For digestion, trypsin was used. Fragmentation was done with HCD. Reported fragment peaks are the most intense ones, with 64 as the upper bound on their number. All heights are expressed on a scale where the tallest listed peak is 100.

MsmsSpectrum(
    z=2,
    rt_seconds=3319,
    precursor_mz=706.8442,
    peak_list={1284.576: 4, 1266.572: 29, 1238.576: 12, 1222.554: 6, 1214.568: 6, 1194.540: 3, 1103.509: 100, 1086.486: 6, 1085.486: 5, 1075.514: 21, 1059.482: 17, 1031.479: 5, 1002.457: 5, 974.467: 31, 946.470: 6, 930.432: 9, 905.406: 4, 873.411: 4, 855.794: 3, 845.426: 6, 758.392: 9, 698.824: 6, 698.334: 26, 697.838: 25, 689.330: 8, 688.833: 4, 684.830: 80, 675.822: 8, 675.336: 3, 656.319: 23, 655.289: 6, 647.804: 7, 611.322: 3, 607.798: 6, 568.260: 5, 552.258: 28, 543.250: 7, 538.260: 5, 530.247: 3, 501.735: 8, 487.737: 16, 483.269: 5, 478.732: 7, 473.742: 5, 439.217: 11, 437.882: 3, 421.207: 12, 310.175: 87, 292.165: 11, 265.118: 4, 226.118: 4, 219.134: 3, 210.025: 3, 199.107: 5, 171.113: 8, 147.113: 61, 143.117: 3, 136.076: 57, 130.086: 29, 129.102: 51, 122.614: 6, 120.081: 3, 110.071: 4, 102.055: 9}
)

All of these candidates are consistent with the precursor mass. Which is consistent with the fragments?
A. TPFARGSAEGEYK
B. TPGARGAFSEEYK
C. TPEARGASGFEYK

B fits best. Matched b and y ions by option: 12 for A, 18 for B and 12 for C.

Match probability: 99%
Annotation: 102.055 = imm(E), 120.081 = imm(F), 129.102 = y1-H2O, 130.086 = y1-NH3, 136.076 = imm(Y), 147.113 = y1, 171.113 = a2, 199.107 = b2, 226.118 = internal PGA, 292.165 = y2-H2O, 310.175 = y2, 421.207 = y3-H2O, 439.217 = y3, 478.732 = b10-H2O++, 483.269 = b5, 487.737 = b10++, 543.250 = b11-H2O++, 552.258 = b11++, 568.260 = y4, 607.798 = y11++, 611.322 = b7, 647.804 = y12-NH3++, 655.289 = y5, 656.319 = y12++, 697.838 = precursor-H2O++, 698.334 = precursor-NH3++, 758.392 = b8, 845.426 = b9, 946.470 = a10, 974.467 = b10, 1075.514 = a11, 1086.486 = b11-NH3, 1103.509 = b11, 1214.568 = y11, 1238.576 = a12, 1266.572 = b12